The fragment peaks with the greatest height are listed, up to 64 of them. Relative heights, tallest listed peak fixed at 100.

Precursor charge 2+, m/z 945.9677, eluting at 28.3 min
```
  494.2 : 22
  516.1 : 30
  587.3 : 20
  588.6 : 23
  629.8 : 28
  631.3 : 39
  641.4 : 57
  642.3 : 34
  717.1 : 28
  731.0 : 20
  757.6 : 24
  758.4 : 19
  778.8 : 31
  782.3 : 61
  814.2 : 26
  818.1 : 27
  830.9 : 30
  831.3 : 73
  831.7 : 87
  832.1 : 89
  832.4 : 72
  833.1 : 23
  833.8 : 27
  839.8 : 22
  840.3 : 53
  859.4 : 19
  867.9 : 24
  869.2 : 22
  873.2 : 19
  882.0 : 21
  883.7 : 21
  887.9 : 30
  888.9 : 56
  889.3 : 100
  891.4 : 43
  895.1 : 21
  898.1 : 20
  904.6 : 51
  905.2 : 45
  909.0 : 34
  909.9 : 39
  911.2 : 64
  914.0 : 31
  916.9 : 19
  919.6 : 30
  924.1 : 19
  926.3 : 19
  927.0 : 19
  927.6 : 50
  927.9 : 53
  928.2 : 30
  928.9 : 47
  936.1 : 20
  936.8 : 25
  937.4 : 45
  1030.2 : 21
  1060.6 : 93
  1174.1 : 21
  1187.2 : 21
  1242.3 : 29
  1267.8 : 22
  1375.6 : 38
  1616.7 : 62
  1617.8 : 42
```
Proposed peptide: ATEVMRQEDAEDLQKK
Confidence in the match: 90%
Monoisotopic mass: 1889.9153 Da
Mass error: +2.9 ppm
Intensity explained: 17%
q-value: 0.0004
Fragment matches:
m/z 631.3: y5
m/z 831.7: y7
m/z 1060.6: b9
m/z 1375.6: b12
m/z 1616.7: b14
m/z 937.4: p-H2O 2+
m/z 1617.8: b14 iso1

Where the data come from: Sample from Arabidopsis thaliana. The sample: strain: Col-0; material: seedlings; time: 12 days growth; extract: Strep-Tactin affinity purification of TST-AGO1 complexes. Digestion: trypsin. Fragmentation was carried out by CID, with Orbitrap Fusion as the instrument. MS2 resolution: low (0.5 m/z tolerance).